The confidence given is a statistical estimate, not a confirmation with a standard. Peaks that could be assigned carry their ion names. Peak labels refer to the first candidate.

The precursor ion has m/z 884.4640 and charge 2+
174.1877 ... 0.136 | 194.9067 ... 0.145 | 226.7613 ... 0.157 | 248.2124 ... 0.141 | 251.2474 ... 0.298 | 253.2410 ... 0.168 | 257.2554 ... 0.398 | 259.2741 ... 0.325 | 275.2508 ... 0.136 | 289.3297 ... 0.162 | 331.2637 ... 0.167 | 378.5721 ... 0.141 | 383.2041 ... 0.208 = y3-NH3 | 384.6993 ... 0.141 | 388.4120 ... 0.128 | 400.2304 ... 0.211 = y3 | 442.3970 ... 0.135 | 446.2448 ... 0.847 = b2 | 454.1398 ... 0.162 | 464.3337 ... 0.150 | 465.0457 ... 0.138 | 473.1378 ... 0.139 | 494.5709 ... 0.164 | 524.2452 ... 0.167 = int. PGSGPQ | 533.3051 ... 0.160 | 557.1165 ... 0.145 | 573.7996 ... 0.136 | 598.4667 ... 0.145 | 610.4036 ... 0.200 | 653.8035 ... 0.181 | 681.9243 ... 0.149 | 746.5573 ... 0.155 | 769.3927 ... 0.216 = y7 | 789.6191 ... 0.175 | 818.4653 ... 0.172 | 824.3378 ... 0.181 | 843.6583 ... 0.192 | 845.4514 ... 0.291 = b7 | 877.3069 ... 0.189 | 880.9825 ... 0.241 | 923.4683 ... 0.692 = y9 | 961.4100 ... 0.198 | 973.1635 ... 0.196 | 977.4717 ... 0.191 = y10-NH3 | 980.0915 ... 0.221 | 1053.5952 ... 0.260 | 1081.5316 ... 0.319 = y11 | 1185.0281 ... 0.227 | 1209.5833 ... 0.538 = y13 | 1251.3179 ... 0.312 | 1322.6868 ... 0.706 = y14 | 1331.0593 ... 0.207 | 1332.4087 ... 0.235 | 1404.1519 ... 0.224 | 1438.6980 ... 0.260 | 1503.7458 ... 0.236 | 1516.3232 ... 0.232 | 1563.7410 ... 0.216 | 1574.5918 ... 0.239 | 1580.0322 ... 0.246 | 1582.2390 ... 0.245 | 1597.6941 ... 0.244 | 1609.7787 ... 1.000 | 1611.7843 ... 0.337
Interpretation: (tmt)-TDIGASAPGSGPQPQR, probability 0.90
Molecular formula: C71[13C]4H123N22[15N]O26; Monoisotopic mass: 1766.9114 Da; Share of listed intensity explained: 28%; Backbone bonds with an ion: 6 of 15; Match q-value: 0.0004; Organism: Mytilus galloprovincialis; Precursor neutral mass: 1766.913 Da; Order not shown by the fragments: T1-D2, G4-A5, S6-A7, P8-G9, S10-Q13, P14-R16

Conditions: In terms of species, the sample is from Mytilus galloprovincialis. Sample conditions: run type: fraction series; material: gills; mixed conditions: control, solvent control (acetone) and TDCPP 10 µg/L at 7 and 28 days; extract: high pH reversed-phase peptide fraction; fraction: fraction 3. The protease here was trypsin. The spectra were recorded on LTQ Orbitrap Elite.